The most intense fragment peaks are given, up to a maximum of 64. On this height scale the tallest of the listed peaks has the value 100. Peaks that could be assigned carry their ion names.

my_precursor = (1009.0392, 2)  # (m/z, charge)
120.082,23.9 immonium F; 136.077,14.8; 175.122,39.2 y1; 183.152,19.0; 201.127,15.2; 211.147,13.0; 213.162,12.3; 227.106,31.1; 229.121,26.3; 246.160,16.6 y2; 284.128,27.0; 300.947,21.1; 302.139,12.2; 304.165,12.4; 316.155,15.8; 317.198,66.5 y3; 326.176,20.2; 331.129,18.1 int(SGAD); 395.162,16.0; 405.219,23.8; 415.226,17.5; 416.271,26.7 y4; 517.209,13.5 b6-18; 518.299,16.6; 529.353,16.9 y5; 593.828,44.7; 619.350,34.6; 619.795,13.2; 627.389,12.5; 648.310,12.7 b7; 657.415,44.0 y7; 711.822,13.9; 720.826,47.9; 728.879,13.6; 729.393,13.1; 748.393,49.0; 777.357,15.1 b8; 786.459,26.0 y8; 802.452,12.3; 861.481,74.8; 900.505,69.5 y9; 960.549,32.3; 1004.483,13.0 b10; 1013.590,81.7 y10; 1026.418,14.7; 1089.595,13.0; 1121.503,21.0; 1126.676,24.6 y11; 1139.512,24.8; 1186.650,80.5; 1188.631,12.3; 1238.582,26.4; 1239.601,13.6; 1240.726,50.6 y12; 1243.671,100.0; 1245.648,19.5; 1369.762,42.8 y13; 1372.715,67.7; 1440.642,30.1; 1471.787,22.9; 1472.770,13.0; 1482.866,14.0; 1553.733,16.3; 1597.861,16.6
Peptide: GFSGADLENLLNEGALVAAR
Confidence: 99%
Next best: nothing close
Molecular formula: C87H141N25O30; Mass error: +18.0 ppm; Cleavages seen: 12 of 19; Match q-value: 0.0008; Source protein: ATP-dependent zinc metalloprotease FtsH (ftsH, A0A1D2KGM4); Residues: 375-394; Measured neutral mass: 2016.064 Da; Peptide ends: one end was not made by the enzyme; Order not shown by the fragments: G1-L7, G14-A15

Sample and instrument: Conditions of this sample: material: bacterial cells; medium: meat simulation medium; time: exponential growth phase. Enzyme: trypsin. Instrument and fragmentation method: Q Exactive HF-X, HCD.